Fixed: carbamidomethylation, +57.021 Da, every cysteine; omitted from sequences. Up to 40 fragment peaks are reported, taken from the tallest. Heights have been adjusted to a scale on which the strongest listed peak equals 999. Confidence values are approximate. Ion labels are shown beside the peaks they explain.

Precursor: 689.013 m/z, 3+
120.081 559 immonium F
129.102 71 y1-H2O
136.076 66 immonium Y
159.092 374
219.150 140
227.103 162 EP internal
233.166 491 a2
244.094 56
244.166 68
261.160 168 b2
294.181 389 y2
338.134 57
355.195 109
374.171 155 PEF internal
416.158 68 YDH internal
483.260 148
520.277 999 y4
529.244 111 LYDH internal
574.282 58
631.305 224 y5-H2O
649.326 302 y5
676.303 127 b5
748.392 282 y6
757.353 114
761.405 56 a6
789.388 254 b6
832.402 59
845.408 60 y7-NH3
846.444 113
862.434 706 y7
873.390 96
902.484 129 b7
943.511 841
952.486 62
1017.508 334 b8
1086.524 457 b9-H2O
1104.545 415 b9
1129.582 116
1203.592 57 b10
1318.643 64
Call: FLYDHLLDSVNVEPEFK
Confidence: 99%
Theoretical neutral mass: 2064.0204 Da
Matched intensity: 73%
Cleavages seen: 11 of 16
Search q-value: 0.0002
Species: Trichoplusia ni
Residues the ladder does not order: F1-L2, Y3-H5, P14-E15, F16-K17

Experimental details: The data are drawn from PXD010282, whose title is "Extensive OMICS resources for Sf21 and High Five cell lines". Organisms in this study: Spodoptera frugiperda and Trichoplusia ni. Experimental condition: strain: High Five; material: cells; extract: tryptic peptides, high pH reversed-phase prefractionated; method: MaxQuant Andromeda peak list, HCD FTMS. Protein digestion was performed with trypsin. Fragment m/z values are singly charged equivalents where a charge could be assigned, and as recorded otherwise.